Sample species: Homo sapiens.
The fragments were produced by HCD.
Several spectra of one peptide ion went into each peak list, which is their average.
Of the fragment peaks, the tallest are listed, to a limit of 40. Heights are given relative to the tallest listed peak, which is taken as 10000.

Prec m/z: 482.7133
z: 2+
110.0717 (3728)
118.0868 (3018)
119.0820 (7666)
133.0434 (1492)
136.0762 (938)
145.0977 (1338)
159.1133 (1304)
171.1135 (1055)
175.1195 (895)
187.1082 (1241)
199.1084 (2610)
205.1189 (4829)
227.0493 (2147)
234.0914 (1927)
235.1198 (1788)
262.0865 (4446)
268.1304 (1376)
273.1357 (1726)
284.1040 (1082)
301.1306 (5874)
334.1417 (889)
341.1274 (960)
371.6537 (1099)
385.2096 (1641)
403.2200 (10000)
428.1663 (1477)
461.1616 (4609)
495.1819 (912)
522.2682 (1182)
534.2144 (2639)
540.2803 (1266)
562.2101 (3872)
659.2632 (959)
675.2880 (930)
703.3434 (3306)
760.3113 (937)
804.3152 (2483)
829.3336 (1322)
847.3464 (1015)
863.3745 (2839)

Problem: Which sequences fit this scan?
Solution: TC(cam)YHPTSV, probability 99%

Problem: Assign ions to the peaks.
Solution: y4 at 403.2200, internal YH at 301.1306, y2 at 205.1189, internal C(cam)YH at 461.1616, b2 at 262.0865, b4 at 562.2101, imm H at 110.0717, y6 at 703.3434, y1 at 118.0868, y7 at 863.3745, a4 at 534.2144, internal PT at 199.1084, a2 at 234.0914, internal HP at 235.1198, internal YH-CO at 273.1357, y4-H2O at 385.2096, imm C(cam) at 133.0434, b7-H2O at 829.3336, y5 at 540.2803, y2-H2O at 187.1082, y5-H2O at 522.2682, b6-H2O^2 at 371.6537, internal PT-CO at 171.1135, b7 at 847.3464, b5 at 659.2632, imm Y at 136.0762, b6 at 760.3113